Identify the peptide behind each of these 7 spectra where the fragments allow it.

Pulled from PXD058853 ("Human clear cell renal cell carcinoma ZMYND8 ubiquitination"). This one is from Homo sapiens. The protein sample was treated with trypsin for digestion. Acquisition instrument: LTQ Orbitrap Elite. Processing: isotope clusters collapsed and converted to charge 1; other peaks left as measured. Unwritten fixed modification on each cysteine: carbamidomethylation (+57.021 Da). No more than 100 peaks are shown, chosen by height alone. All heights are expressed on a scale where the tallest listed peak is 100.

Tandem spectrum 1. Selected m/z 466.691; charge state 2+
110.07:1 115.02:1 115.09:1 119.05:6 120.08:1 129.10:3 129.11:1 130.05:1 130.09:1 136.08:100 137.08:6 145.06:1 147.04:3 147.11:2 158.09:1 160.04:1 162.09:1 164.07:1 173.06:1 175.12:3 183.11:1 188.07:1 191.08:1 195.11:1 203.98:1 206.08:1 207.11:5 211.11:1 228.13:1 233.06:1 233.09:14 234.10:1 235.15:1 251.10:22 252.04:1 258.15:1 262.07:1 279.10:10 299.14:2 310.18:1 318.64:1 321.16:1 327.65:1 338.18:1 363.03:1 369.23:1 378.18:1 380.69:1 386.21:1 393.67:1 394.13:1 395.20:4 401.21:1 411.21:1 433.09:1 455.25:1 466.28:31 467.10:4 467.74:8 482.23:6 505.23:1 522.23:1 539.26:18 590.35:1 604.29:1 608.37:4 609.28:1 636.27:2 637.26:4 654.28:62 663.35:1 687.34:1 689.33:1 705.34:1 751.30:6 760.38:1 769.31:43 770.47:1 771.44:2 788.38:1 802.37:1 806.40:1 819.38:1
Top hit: YDN(deam)GSGYR (99%)
Protein match: ATP-dependent RNA helicase A (DHX9, Q08211) | Species: Homo sapiens
Fragment annotation: 175.12 is y1+; 338.18 is y2+; 395.20 is y3+; 482.23 is y4+; 539.26 is y5+; 654.28 is y6+; 327.65 is y6++; 769.31 is y7+; 279.10 is b2+; 158.09 is y1-NH3+; 321.16 is y2-NH3+; 378.18 is y3-NH3+; 522.23 is y5-NH3+; 636.27 is y6-H2O+; 637.26 is y6-NH3+; 318.64 is y6-H2O++; 751.30 is y7-H2O+; 251.10 is a2+; 145.06 is int GS; 173.06 is int N(deam)G; 129.11 is imm R; 136.08 is imm Y; 137.08 is imm Y iso1

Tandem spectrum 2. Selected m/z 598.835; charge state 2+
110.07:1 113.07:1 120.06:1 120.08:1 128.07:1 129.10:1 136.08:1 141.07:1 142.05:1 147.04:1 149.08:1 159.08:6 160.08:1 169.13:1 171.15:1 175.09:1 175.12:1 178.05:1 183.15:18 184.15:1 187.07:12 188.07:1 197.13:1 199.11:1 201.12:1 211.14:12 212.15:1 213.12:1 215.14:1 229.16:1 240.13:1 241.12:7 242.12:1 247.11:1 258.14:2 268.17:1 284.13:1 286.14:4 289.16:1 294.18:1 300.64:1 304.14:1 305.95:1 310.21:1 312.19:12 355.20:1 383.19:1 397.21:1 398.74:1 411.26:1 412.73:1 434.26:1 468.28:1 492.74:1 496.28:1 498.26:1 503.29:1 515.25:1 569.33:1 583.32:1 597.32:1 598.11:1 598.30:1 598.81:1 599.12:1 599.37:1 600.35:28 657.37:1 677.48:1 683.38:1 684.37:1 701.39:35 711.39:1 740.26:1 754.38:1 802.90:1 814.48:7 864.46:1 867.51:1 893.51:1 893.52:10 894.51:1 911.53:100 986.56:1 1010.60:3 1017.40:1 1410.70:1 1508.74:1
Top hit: N(deam)AVPITPTLNR (85%)
Protein match: Alpha-S2-casein (CSN1S2, P02663) | Species: Bos taurus
Fragment annotation: 175.12 is y1+; 289.16 is y2+; 503.29 is y4+; 701.39 is y6+; 814.48 is y7+; 911.53 is y8+; 1010.60 is y9+; 187.07 is b2+; 286.14 is b3+; 383.19 is b4+; 496.28 is b5+; 583.32 is y5-NH3+; 683.38 is y6-H2O+; 684.37 is y6-NH3+; 398.74 is y7-H2O++; 893.52 is y8-H2O+; 894.51 is y8-NH3+; 159.08 is a2+; 258.14 is a3+; 355.20 is a4+; 169.13 is int VP-CO; 183.15 is int PI-CO; 197.13 is int VP; 199.11 is int TP; 211.14 is int PI; 215.14 is int IT; 268.17 is int AVP; 294.18 is int PIT-H2O; 310.21 is int VPI; 312.19 is int PIT; 411.26 is int VPIT; 160.08 is a2+ iso1; 184.15 is int PI-CO iso1; 188.07 is b2+ iso1; 212.15 is int PI iso1

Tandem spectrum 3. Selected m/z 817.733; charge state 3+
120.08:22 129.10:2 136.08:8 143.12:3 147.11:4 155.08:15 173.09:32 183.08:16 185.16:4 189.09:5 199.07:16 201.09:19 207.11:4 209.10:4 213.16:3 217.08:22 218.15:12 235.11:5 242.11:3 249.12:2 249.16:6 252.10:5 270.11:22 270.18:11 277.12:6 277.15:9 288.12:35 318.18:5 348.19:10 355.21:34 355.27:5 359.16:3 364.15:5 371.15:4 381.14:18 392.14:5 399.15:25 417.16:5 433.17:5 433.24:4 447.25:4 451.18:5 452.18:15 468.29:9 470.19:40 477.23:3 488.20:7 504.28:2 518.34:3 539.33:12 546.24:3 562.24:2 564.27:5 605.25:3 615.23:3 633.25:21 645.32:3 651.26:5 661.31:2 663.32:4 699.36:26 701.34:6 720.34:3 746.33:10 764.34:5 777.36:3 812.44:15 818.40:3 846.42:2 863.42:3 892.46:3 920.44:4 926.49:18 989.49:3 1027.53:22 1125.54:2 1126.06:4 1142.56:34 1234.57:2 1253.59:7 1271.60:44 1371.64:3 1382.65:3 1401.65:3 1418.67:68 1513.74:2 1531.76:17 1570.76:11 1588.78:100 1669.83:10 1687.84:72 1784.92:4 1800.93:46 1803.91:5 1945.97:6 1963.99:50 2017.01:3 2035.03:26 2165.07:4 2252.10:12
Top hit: EASEAYLVGLFEDTNLCAIHAK (99%)
Fragment annotation: 147.11 is y1+; 218.15 is y2+; 355.21 is y3+; 468.29 is y4+; 539.33 is y5+; 699.36 is y6+; 812.44 is y7+; 926.49 is y8+; 1027.53 is y9+; 1142.56 is y10+; 1271.60 is y11+; 1418.67 is y12+; 1531.76 is y13+; 1588.78 is y14+; 1687.84 is y15+; 1800.93 is y16+; 1963.99 is y17+; 2035.03 is y18+; 1126.06 is y20++; 201.09 is b2+; 288.12 is b3+; 417.16 is b4+; 488.20 is b5+; 651.26 is b6+; 863.42 is b8+; 920.44 is b9+; 129.10 is y1-H2O+; 1125.54 is y10-NH3+; 1253.59 is y11-H2O+; 1401.65 is y12-NH3+; 1513.74 is y13-H2O+; 1570.76 is y14-H2O+; 1669.83 is y15-H2O+; 892.46 is y16-NH3++; 1945.97 is y17-H2O+; 2017.01 is y18-H2O+; 183.08 is b2-H2O+; 270.11 is b3-H2O+; 399.15 is b4-H2O+; 470.19 is b5-H2O+; 633.25 is b6-H2O+; 746.33 is b7-H2O+; 173.09 is a2+; 185.16 is int LV-CO; 189.09 is int SE-CO; 199.07 is int SE-H2O; 207.11 is int AY-CO; 209.10 is int HA; 213.16 is int LV; 217.08 is int SE; 235.11 is int AY; 249.12 is int FE-CO; 249.16 is int YL-CO; 270.18 is int LVG; 277.12 is int FE; 277.15 is int YL; 318.18 is int GLF; 348.19 is int AYL; 359.16 is int ASEA; 364.15 is int EAY; 392.14 is int FED; 433.24 is int YLVG; 451.18 is int SEAY; 477.23 is int EAYL; 120.08 is imm F; 136.08 is imm Y

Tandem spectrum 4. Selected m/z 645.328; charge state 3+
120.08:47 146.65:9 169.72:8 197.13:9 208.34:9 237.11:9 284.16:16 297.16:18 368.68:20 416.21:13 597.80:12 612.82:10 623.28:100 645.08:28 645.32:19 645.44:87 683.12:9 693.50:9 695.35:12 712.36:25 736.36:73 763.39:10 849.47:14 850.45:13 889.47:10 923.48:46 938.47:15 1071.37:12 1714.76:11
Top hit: STLNPQAPEFILGCTASK (90%)
Protein match: Ubiquitin carboxyl-terminal hydrolase 10 (USP10, Q14694) | Species: Homo sapiens
Fragment annotation: 623.28 is y6+; 736.36 is y7+; 368.68 is y7++; 849.47 is y8+; 416.21 is b4+; 712.36 is b7+; 938.47 is b9+; 284.16 is b3-H2O+; 695.35 is b7-NH3+; 297.16 is int PQA; 120.08 is imm F

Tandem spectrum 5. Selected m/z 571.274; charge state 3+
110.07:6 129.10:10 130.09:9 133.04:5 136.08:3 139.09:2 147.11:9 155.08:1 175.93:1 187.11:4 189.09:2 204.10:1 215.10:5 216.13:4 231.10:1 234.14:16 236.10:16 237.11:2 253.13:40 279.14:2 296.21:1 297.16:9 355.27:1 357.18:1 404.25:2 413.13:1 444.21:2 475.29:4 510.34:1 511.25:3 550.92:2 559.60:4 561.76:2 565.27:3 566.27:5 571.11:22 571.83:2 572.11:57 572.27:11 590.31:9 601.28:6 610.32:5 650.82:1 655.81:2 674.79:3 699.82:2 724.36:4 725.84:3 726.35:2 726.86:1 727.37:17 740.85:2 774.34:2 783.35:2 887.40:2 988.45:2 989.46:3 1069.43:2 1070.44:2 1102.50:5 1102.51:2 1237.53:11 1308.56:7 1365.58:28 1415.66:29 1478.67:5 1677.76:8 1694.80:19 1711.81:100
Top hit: NVT(-h2o)DVVNTCHDAGISK (80%)
Fragment annotation: 147.11 is y1+; 234.14 is y2+; 404.25 is y4+; 475.29 is y5+; 590.31 is y6+; 727.37 is y7+; 887.40 is y8+; 444.21 is y8++; 988.45 is y9+; 1102.50 is y10+; 601.28 is y11++; 650.82 is y12++; 1415.66 is y13+; 297.16 is b3+; 511.25 is b5+; 610.32 is b6+; 724.36 is b7+; 561.76 is b10++; 1237.53 is b11+; 1308.56 is b12+; 1365.58 is b13+; 1478.67 is b14+; 783.35 is b15++; 129.10 is y1-H2O+; 130.09 is y1-NH3+; 216.13 is y2-H2O+; 699.82 is y13-NH3++; 740.85 is y14-H2O++; 279.14 is b3-H2O+; 674.79 is b13-NH3++; 774.34 is b15-H2O++; 565.27 is prec-H2O+++; 1711.81 is prec+; 187.11 is int DV-CO; 215.10 is int DV; 357.18 is int DAGI; 110.07 is imm H; 133.04 is imm C(cam)

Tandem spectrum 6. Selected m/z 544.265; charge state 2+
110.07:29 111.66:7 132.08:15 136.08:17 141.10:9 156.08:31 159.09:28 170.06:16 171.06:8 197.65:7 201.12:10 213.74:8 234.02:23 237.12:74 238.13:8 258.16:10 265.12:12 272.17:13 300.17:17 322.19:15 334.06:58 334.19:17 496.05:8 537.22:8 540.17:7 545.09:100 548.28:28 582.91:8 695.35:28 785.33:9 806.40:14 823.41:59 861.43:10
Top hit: TYQFPEFR (98%)
Protein match: RNA-binding protein Musashi homolog 1 (MSI1, O43347) | Species: Homo sapiens
Fragment annotation: 322.19 is y2+; 548.28 is y4+; 695.35 is y5+; 823.41 is y6+; 265.12 is b2+; 237.12 is a2+; 136.08 is imm Y; 238.13 is a2+ iso1

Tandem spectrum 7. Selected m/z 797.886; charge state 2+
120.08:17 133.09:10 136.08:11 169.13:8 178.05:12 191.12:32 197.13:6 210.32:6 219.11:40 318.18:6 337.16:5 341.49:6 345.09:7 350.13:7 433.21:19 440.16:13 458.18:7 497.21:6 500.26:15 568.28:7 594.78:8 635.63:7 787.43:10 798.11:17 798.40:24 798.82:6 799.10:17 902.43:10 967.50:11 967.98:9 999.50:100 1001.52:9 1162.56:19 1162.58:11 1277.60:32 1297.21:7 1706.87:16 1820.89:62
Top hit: AFVDYPDQNWAIR (90%)
Protein match: Insulin-like growth factor 2 mRNA-binding protein 2 (IGF2BP2, Q9Y6M1) | Species: Homo sapiens
Fragment annotation: 787.43 is y6+; 999.50 is y8+; 500.26 is y8++; 1162.56 is y9+; 1277.60 is y10+; 219.11 is b2+; 318.18 is b3+; 433.21 is b4+; 191.12 is a2+; 120.08 is imm F; 136.08 is imm Y